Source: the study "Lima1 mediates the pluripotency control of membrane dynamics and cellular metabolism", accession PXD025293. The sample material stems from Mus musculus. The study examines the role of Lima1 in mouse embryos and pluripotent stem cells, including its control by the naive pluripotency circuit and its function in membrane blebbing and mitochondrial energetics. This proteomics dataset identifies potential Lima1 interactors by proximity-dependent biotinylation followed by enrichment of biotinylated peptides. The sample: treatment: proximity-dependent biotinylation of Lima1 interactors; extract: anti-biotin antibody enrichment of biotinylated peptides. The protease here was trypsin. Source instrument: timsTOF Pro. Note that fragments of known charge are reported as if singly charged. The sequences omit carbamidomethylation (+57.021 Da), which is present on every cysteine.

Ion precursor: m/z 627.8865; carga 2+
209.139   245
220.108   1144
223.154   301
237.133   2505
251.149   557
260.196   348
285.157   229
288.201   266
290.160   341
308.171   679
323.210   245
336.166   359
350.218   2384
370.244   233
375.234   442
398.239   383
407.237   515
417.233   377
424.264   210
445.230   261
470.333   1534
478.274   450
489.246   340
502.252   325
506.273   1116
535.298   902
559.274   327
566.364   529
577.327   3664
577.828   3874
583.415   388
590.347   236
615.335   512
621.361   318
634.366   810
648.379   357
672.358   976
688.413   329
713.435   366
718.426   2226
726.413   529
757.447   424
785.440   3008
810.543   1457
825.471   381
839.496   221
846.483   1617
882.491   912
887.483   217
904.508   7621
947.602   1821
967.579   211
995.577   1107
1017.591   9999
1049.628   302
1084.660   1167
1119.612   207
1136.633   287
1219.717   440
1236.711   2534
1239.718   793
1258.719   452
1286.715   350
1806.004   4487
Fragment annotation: {"260.196": "y2 +LK", "470.333": "y4 +PI", "583.415": "y5 +L", "810.543": "y8 +GGL", "947.602": "y9 +H", "1084.660": "y10 +H", "308.171": "b3 +GIH", "445.230": "b4 +H", "502.252": "b5 +G", "559.274": "b6 +G", "672.358": "b7 +L", "785.440": "b8 +L", "882.491": "b9 +P", "995.577": "b10 +I", "290.160": "b3-H2O", "417.233": "a4", "757.447": "a8", "967.579": "a10"}
Best hit: GIHHGGLLPILK
Assignment confidence: 0.99
Modified residues: none
Mass error: -1.9 ppm
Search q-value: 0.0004
Peptide ends: one end was not made by the enzyme
Order not shown by the fragments: G1-I2, L11-K12